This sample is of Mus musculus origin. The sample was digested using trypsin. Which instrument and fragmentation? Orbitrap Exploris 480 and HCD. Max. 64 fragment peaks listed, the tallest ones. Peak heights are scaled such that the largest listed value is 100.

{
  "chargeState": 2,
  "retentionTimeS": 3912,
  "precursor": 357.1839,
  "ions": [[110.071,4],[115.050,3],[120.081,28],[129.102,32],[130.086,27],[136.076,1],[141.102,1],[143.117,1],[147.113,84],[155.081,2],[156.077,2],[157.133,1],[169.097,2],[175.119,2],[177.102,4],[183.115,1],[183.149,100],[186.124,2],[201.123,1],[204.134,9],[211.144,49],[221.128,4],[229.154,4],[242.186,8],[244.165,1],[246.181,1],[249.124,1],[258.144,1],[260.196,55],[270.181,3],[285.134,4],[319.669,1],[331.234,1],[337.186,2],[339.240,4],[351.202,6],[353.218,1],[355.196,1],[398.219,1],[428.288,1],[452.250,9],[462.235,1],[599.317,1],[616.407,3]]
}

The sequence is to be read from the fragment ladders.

The precursor ion at m/z 357.1839 carries charge 2+, so its neutral mass is 712.353 Da.

y ladder from the C-terminus, baseline water + proton = 19.018:
y1 147.113: +128.095 = K
y2 204.134: +57.021 = G
y3 351.202: +147.068 = F
y4 452.250: +101.048 = T
y5 599.317: +147.067 = F
Intact peptide (MH+) less the final y ion: 114.04 = a gap consistent with N, or G + G

Result: <114.04>FTFGK, incomplete where a mass is shown.

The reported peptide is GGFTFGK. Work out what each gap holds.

GG accounts for the 114.04 gap (calc. 114.043).
Peptide mass: 712.354 Da (calculated).

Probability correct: 98%
Fragment annotation: 115.050 = b2; 120.081 = imm F; 129.102 = y1-H2O; 130.086 = y1-NH3; 147.113 = y1; 186.124 = y2-H2O; 204.134 = y2; 319.669 = y6-H2O^2+; 351.202 = y3; 452.250 = y4; 599.317 = y5